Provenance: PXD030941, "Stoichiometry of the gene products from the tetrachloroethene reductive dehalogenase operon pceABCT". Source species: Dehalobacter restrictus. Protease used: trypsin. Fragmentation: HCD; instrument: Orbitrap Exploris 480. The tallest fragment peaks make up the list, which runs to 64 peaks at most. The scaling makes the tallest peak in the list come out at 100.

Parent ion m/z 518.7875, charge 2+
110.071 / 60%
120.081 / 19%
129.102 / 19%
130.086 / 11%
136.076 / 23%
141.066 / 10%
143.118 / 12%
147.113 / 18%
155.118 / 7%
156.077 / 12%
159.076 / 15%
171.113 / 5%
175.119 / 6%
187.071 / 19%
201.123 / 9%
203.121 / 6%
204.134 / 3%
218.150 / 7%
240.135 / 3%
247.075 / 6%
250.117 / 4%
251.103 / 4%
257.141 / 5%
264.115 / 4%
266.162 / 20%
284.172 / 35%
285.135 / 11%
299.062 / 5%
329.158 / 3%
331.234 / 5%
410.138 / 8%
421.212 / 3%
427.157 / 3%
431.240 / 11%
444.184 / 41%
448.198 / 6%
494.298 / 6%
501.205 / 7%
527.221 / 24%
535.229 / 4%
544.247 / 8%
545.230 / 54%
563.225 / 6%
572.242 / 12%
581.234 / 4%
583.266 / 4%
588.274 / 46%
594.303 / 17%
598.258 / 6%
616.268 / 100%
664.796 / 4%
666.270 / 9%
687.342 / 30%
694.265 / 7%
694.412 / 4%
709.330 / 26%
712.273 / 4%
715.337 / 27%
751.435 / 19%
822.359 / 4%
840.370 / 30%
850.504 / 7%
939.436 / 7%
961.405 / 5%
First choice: GEVGSIYLAK (confident, 99%)
Formula: C47H77N11O15; Calculated monoisotopic mass: 1035.5601 Da; Mass error: +0.4 ppm; Share of listed intensity explained: 18%; Cleavages seen: 7 of 9; Protein: 50S ribosomal protein L7Ae-like protein (GQ588_02725, A0A857DG71); Location: 26-35; Species: Dehalobacter restrictus; Neutral mass: 1035.560 Da; Residues the ladder does not order: G1-E2, S5-I6
Identified fragments: [(136.076, "imm(Y)"), (129.102, "y1-H2O"), (187.071, "b2"), (751.435, "y7"), (147.113, "y1"), (159.076, "a2"), (130.086, "y1-NH3"), (201.123, "y2-NH3"), (850.504, "y8"), (218.150, "y2"), (494.298, "y4"), (331.234, "y3"), (694.412, "y6")]
Probably mixed in: RDGDTAVMDYFHK, charge 3, m/z 518.91; its peaks: y2 284.172, b3 329.158, y3 431.240, b4 444.184, b5 545.230, y4 594.303, b6 616.268, y5 709.330, b7 715.337, y6 840.370, y7 939.436, b9 961.405